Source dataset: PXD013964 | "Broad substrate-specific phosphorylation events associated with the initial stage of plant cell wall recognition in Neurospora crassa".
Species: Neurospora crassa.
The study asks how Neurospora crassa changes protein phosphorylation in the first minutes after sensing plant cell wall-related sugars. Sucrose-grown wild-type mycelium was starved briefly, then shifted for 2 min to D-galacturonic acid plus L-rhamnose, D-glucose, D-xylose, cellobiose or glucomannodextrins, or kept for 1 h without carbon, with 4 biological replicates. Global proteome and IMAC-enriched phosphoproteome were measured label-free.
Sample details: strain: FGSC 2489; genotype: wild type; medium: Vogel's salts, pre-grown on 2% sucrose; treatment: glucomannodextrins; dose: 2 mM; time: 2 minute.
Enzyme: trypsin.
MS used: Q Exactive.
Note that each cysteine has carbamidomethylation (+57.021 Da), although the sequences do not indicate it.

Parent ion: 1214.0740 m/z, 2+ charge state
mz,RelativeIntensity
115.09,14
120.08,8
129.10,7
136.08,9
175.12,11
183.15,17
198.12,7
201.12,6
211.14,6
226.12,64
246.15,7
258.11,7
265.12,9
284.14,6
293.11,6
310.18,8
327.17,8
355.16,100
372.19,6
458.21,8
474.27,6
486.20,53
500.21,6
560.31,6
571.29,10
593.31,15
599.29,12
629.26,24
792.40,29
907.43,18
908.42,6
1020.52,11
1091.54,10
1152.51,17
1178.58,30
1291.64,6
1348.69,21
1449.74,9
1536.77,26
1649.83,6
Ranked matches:
#1 EYPQEMISTGISAIDTMNSIAR | 99%
Molecular formula: C102H167N27O37S2
Calculated monoisotopic mass: 2426.1458 Da
Precursor mass error: -5.1 ppm
Share of listed intensity explained: 62%
Backbone bonds with an ion: 12 of 21
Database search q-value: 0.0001
Taxon: Neurospora crassa
Order taken from the database: E1-Y2, P3-I7, G10-I11, T16-M17, N18-I20
Peak annotations:
* 136.08 = imm. Y
* 175.12 = y1
* 246.15 = y2
* 265.12 = a2
* 293.11 = b2
* 355.16 = int(PQE)
* 486.20 = int(PQEM)
* 500.21 = b4-H2O
* 560.31 = y5
* 599.29 = int(PQEMI)
* 629.26 = b5-H2O
* 792.40 = y7
* 907.43 = y8
* 1020.52 = y9
* 1091.54 = y10
* 1178.58 = y11
* 1348.69 = y13
* 1449.74 = y14
* 1536.77 = y15